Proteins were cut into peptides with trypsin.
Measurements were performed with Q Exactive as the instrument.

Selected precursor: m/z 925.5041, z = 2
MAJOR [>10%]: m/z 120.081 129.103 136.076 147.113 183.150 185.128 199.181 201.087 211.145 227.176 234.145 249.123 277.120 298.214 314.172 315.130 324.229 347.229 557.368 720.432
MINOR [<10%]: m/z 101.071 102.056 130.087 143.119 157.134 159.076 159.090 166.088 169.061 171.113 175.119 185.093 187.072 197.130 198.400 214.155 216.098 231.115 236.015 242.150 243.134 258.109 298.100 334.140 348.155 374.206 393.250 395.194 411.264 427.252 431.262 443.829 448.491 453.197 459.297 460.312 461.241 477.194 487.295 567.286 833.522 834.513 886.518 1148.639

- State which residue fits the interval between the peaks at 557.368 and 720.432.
  The gap comes to 163.064. The residue that fits is tyrosine (Y), residue mass 163.063.

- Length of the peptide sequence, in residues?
  It has 16 residues.

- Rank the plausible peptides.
  1. ILAEFEGEQIYPLISK (prob. 0.99)

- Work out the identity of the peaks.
  557.368 = y5 | 227.176 = b2 | 199.181 = a2 | 211.145 = internal PL | 234.145 = y2 | 120.081 = F immonium | 347.229 = y3 | 201.087 = internal AE | 277.120 = internal EF | 720.432 = y6 | 298.214 = b3 | 183.150 = internal PL-CO | 136.076 = Y immonium | 185.128 = internal LA | 129.103 = y1-H2O | 315.130 = internal GEQ | 147.113 = y1 | 314.172 = internal LAE | 249.123 = internal EF-CO | 324.229 = internal PLI | 102.056 = E immonium | 130.087 = y1-NH3 | 187.072 = internal EG | 101.071 = Q immonium | 258.109 = internal EQ | 348.155 = internal AEF | 460.312 = y4 | 461.241 = internal LAEF | 833.522 = y7 | 157.134 = internal LA-CO | 411.264 = internal PLIS | 334.140 = internal FEG | 242.150 = internal QI | 427.252 = b4 | 374.206 = internal IYP | 487.295 = internal IYPL | 214.155 = internal QI-CO | 169.061 = internal EG-H2O | 159.076 = internal EG-CO